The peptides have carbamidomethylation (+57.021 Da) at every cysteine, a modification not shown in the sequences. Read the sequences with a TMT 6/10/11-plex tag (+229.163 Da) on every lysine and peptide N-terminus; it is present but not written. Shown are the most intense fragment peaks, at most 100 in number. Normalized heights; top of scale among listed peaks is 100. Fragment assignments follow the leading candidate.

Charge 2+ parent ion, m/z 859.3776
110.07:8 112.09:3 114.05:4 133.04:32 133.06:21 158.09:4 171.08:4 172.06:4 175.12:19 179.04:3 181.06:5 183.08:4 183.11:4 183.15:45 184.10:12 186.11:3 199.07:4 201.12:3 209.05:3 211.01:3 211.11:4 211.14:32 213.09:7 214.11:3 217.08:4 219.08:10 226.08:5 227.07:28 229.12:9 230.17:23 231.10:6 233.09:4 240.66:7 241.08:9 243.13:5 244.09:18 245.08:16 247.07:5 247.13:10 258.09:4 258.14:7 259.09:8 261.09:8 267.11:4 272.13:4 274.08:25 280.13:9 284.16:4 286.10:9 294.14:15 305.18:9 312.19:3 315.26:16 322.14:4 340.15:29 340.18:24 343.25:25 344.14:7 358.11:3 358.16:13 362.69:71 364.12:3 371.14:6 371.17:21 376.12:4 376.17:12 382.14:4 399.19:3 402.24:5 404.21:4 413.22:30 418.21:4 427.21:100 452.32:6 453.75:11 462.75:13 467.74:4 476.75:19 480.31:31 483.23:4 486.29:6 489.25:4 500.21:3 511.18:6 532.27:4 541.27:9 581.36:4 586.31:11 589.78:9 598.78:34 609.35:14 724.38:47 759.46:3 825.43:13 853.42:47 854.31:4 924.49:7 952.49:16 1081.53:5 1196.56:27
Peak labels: y1+ +N (133.06) | b1+ +I (343.25) | b2+ +H (480.31) | b3+ +E (609.35) | b4+ +D (724.38) | b5+ +E (853.42) | b6+ +V (952.49) | b6++ (476.75) | b7+ +E (1081.53) | b7++ (541.27) | b8+ +D (1196.56) | b8++ (598.78) | y2-H2O+ (244.09) | y2-NH3+ (245.08) | b6-H2O++ (467.74) | b7-H2O++ (532.27) | b8-H2O++ (589.78) | a1+ (315.26) | a2+ (452.32) | a3+ (581.36) | a5+ (825.43) | a6+ (924.49) | int. EVE-H2O (340.15) | int. DEV (344.14) | int. EDM-H2O (358.11) | int. EVE (358.16) | int. HED-H2O (364.12) | int. EDM (376.12) | int. HED (382.14) | int. HEDE (511.18) | H immonium (110.07) | whole tag (230.17)
Candidate: IHEDEVEDMEEN (prob. 0.99)
PTMs: only the fixed ones | Calculated monoisotopic mass: 1716.7352 Da | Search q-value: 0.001 | Species: Homo sapiens | Observed mass: 1716.741 Da | Residues the ladder does not order: M9-E11

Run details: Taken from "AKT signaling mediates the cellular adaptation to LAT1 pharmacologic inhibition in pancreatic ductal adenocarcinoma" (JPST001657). The sample under study is from Homo sapiens. Experimental condition: strain: MIA PaCa-2; material: cells. Protein cleavage by trypsin. The instrument used was Q Exactive.